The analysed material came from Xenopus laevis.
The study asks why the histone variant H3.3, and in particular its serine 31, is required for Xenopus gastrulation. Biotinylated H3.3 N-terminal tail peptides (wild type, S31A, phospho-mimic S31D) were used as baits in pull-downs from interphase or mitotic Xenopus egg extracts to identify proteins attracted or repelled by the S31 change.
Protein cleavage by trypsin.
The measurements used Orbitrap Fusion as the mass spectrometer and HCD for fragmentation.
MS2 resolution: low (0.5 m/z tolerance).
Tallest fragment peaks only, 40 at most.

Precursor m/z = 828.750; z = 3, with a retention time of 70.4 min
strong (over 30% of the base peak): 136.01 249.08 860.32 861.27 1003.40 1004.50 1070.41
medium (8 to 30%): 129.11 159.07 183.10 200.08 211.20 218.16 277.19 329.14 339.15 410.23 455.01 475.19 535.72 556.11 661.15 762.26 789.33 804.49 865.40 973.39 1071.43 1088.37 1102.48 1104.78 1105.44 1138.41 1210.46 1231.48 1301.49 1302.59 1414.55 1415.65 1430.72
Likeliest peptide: YLYVDRNYVNNPLAQADWAAK
Assignment confidence: good
Not ruled out: none
Explained intensity: 47%; Cleavages seen: 8 of 20; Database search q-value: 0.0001; Measured neutral mass: 2483.228 Da; Residues whose order the peaks leave open: Y1-L2, Y3-N11, A16-D17, W18-A19, A20-K21
Ion assignments:
- y2 +AK, 218.16
- y4 +WA, 475.19
- y6 +AD, 661.15
- y7 +Q, 789.33
- y8 +A, 860.32
- y9 +L, 973.39
- y10 +P, 1070.41
- y10²⁺, 535.72
- y19²⁺, 1104.78
- b2 +YL, 277.19
- b11, 1414.55
- y2-H2O, 200.08
- a2, 249.08
- immonium Y, 136.01
- immonium W, 159.07
- y8+i, 861.27
- b11+i, 1415.65